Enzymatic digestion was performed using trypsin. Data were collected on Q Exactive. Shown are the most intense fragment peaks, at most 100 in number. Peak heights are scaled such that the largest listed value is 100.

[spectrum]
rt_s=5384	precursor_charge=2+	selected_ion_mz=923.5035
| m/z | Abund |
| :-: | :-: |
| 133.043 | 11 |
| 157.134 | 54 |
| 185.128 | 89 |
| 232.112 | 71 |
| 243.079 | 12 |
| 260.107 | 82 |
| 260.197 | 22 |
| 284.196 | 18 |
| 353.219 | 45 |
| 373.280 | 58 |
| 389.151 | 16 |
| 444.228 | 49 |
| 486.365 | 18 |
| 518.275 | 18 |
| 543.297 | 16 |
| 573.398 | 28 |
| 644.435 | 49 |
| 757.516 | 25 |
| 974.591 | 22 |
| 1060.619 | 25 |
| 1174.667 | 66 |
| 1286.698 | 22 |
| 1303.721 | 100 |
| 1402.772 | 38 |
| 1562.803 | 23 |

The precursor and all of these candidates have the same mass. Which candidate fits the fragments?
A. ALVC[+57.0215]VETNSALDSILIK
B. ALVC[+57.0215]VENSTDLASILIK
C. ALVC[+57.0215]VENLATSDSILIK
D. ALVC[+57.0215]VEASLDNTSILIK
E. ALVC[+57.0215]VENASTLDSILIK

Answer: B

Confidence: 0.99
Fragment matches:
133.043: imm(C(cam))
157.134: a2
185.128: b2
232.112: internal VC[+57.0215]-CO
260.107: internal VC[+57.0215]
260.197: y2
284.196: b3
373.280: y3
389.151: internal C[+57.0215]VE
444.228: b4
486.365: y4
543.297: b5
573.398: y5
644.435: y6
757.516: y7
1060.619: y10
1174.667: y11
1303.721: y12
1402.772: y13
1562.803: y14